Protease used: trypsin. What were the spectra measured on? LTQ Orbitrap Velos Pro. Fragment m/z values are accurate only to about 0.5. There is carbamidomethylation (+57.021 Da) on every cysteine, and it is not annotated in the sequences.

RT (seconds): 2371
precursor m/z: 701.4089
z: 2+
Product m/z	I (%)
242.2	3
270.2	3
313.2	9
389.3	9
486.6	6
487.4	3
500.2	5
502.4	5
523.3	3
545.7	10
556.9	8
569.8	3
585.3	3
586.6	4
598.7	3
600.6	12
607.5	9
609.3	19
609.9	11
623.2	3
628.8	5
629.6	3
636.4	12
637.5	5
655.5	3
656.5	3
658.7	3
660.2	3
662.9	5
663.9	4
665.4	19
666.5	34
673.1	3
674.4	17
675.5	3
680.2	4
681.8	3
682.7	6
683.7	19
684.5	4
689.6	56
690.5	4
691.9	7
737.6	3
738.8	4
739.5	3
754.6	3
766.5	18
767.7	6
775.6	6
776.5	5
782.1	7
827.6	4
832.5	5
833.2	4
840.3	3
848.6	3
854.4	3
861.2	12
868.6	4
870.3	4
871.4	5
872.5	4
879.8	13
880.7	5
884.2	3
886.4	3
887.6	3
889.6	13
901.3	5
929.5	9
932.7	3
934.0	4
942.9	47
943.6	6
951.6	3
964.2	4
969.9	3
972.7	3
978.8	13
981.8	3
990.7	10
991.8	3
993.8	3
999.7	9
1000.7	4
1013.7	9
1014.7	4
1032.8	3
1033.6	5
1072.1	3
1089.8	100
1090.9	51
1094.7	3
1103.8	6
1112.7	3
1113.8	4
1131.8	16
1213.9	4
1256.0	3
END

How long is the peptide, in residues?
It contains 12 residues.

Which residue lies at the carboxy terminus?
Lysine (K)

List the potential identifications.
ALQPIITYLNQK (very strong)

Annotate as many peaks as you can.
313.2,b3+
389.3,y3+
502.4,y4+
523.3,b5+
545.7,y9++
600.6,y10-H2O++
609.3,y10++
636.4,b6+
637.5,b6+ isotope
665.4,y5+
737.6,b7+
766.5,y6+
767.7,y6+ isotope
879.8,y7+
880.7,y7+ isotope
1013.7,b9+
1014.7,b9+ isotope
1089.8,y9+
1090.9,y9+ isotope

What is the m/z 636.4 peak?
m/z 636.4: b6+, the first 6 residues (ALQPII), charge 1+.

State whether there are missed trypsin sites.
The peptide contains none.